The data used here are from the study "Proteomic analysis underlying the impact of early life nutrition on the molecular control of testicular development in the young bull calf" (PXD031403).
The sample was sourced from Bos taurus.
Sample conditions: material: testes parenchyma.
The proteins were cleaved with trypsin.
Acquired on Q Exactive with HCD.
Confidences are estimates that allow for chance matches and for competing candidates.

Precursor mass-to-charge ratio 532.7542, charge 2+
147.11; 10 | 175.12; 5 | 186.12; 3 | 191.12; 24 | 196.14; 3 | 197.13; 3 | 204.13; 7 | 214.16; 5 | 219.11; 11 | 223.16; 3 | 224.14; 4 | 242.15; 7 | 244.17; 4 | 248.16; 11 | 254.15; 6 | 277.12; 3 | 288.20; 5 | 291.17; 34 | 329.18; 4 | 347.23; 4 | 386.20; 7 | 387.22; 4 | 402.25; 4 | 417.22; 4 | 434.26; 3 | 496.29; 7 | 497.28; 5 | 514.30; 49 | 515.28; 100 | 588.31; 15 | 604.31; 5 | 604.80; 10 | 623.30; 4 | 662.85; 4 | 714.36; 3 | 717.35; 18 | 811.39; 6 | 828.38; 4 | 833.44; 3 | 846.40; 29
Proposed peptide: AFEEGENIR (confidence 99%)
PTMs: none | Elemental formula: C45H69N13O17 | Error: +0.4 ppm | Backbone bonds with an ion: 6 of 8 | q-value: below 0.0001 | Protein: Eukaryotic translation initiation factor 4 gamma 3 (EIF4G3, A0A3Q1M1I5) | Species: Bos taurus | Neutral mass: 1063.494 Da | Residues whose order the peaks leave open: A1-F2, G5-E6
What each peak is: [(846.40, "y7"), (191.12, "a2"), (717.35, "y6"), (588.31, "y5"), (219.11, "b2"), (288.20, "y2"), (175.12, "y1"), (828.38, "y7-H2O"), (402.25, "y3")]